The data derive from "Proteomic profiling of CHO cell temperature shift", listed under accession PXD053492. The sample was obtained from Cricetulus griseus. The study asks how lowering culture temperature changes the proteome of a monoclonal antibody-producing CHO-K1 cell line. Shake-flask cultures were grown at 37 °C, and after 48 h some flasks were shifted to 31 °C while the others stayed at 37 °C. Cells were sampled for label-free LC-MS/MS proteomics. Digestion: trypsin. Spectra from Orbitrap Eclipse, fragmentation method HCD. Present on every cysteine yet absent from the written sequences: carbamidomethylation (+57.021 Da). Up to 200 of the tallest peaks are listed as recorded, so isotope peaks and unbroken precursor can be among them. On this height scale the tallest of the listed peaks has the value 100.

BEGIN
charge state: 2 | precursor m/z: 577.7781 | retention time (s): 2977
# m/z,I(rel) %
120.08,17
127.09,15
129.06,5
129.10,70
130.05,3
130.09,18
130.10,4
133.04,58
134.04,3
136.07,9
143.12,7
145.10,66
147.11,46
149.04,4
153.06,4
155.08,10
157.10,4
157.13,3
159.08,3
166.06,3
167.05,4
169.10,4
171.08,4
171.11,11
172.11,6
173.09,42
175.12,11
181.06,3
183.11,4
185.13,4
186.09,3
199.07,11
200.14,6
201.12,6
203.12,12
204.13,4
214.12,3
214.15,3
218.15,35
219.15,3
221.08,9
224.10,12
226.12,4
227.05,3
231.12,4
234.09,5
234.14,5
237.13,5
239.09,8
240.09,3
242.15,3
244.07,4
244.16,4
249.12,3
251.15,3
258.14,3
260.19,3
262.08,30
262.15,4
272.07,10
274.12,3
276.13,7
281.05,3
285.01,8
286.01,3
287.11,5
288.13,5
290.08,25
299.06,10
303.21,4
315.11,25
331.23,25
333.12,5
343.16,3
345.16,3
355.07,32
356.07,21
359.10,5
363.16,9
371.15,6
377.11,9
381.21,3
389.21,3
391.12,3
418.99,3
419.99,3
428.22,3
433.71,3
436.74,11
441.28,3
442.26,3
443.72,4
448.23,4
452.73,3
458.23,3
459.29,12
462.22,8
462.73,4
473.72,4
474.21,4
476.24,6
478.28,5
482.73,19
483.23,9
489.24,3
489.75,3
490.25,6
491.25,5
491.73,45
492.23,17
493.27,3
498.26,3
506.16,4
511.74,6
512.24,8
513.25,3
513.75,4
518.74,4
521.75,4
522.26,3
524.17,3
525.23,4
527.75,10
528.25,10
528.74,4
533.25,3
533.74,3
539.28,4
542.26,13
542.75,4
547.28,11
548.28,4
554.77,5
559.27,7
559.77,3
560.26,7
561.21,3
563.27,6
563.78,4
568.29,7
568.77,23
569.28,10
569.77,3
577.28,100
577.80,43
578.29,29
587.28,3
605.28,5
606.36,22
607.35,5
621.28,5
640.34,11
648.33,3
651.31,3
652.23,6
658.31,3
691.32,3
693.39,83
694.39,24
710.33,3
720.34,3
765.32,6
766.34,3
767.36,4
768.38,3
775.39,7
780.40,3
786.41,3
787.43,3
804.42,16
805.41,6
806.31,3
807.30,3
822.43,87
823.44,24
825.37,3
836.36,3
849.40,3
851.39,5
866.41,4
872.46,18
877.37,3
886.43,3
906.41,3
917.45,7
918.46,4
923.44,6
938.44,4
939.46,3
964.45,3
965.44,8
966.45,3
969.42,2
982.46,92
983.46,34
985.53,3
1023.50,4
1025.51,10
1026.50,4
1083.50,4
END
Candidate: ATCESFQLAK, high
Molecular formula: C49H79N13O17S
Theoretical neutral mass: 1153.5438 Da
Precursor mass error: -1.8 ppm
Measured neutral mass: 1153.542 Da
Order not fixed by the main ion series: none
Labelled peaks: 147.11 is y1 +K, 218.15 is y2 +A, 331.23 is y3 +L, 459.29 is y4 +Q, 606.36 is y5 +F, 693.39 is y6 +S, 822.43 is y7 +E, 982.46 is y8 +C, 491.73 is y8 2+, 542.26 is y9 2+ +T, 173.09 is b2 +AT, 333.12 is b3 +C, 129.10 is y1-H2O, 130.09 is y1-NH3, 200.14 is y2-H2O, 201.12 is y2-NH3, 441.28 is y4-H2O, 442.26 is y4-NH3, 804.42 is y7-H2O, 805.41 is y7-NH3, 964.45 is y8-H2O, 965.44 is y8-NH3, 482.73 is y8-H2O 2+, 533.25 is y9-H2O 2+, 533.74 is y9-NH3 2+, 155.08 is b2-H2O, 315.11 is b3-H2O, 806.31 is b7-H2O, 807.30 is b7-NH3, 145.10 is a2, 568.77 is prec-H2O 2+, 157.13 is LA-CO internal, 185.13 is LA internal, 214.15 is QL-CO internal, 234.09 is TC-CO internal, 242.15 is QL internal, 244.07 is TC-H2O internal, 262.08 is TC internal, 272.07 is CE-H2O internal, 276.13 is FQ internal, 290.08 is CE internal, 345.16 is SFQ-H2O internal, 359.10 is CES-H2O internal, 363.16 is SFQ internal, 377.11 is CES internal, 391.12 is TCE internal, 120.08 is Imm-F, 133.04 is Imm-C(cam), 130.10 is y1-H2O M+1, 134.04 is Imm-C(cam) M+1, 219.15 is y2 M+1, 483.23 is y8-H2O 2+ M+1, 492.23 is y8 2+ M+1, 542.75 is y9 2+ M+1, 569.28 is prec-H2O 2+ M+1, 694.39 is y6 M+1, 823.44 is y7 M+1, 983.46 is y8 M+1